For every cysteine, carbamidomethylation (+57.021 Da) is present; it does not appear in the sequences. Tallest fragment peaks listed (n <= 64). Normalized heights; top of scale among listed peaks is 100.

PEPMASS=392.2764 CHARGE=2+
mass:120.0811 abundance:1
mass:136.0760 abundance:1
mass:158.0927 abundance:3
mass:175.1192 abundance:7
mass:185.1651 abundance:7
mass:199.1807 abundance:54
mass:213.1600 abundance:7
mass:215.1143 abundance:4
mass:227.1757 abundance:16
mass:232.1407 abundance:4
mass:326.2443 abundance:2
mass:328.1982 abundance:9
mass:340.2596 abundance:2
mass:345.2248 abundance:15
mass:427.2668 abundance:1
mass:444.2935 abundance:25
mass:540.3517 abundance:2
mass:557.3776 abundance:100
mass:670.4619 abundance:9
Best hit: LILVLGR, very high
PTMs: none
Formula: C37H70N10O8
Theoretical neutral mass: 782.5378 Da
Mass error: +0.6 ppm
Explained intensity: 99%
Stretches of unproven order: none
Ions assigned:
mass:120.0811 abundance:1 id:?
mass:136.0760 abundance:1 id:?
mass:158.0927 abundance:3 id:y1-NH3+
mass:175.1192 abundance:7 id:y1+
mass:185.1651 abundance:7 id:internal-LV-CO
mass:199.1807 abundance:54 id:a2+
mass:213.1600 abundance:7 id:internal-LV
mass:215.1143 abundance:4 id:y2-NH3+
mass:227.1757 abundance:16 id:b2+
mass:232.1407 abundance:4 id:y2+
mass:326.2443 abundance:2 id:internal-ILV
mass:328.1982 abundance:9 id:y3-NH3+
mass:340.2596 abundance:2 id:b3+
mass:345.2248 abundance:15 id:y3+
mass:427.2668 abundance:1 id:y4-NH3+
mass:444.2935 abundance:25 id:y4+
mass:540.3517 abundance:2 id:y5-NH3+
mass:557.3776 abundance:100 id:y5+
mass:670.4619 abundance:9 id:y6+

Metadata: Taxonomy: Moorella thermoacetica ATCC 39073. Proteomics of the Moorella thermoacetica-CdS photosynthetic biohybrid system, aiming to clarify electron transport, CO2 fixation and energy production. Digestion enzyme: trypsin. Instrument = Orbitrap Fusion Lumos; fragmentation = HCD.